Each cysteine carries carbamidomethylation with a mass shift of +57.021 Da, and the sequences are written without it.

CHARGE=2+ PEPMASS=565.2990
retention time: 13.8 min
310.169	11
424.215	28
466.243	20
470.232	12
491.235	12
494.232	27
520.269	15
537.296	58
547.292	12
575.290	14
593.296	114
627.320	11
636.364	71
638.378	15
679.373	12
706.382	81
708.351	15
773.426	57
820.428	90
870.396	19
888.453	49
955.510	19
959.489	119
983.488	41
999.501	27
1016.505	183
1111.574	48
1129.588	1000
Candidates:
#1 LGADHVINYK | 0.99
Formula: C51H80N14O15 | Intensity explained: 90% | Cleavages seen: 9 of 9 | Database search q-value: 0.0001 | From protein: Enoyl reductase (ER) domain-containing protein (PDIGIT_LOCUS1885, A0A9W4U467) | Organism: Periconia digitata
Fragment assignments:
310.169 → y2
424.215 → y3
537.296 → y4
636.364 → y5
773.426 → y6
888.453 → y7
959.489 → y8
1016.505 → y9
494.232 → b5
593.296 → b6
706.382 → b7
820.428 → b8
983.488 → b9
520.269 → y4-NH3
575.290 → b6-H2O
1129.588 → p

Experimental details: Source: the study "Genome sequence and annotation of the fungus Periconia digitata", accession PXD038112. Sample: Periconia digitata. Sample conditions: strain: Y3 (CNCM I-4278); material: mycelium. The peptides result from digestion with trypsin. The mass spectrometer was timsTOF Pro.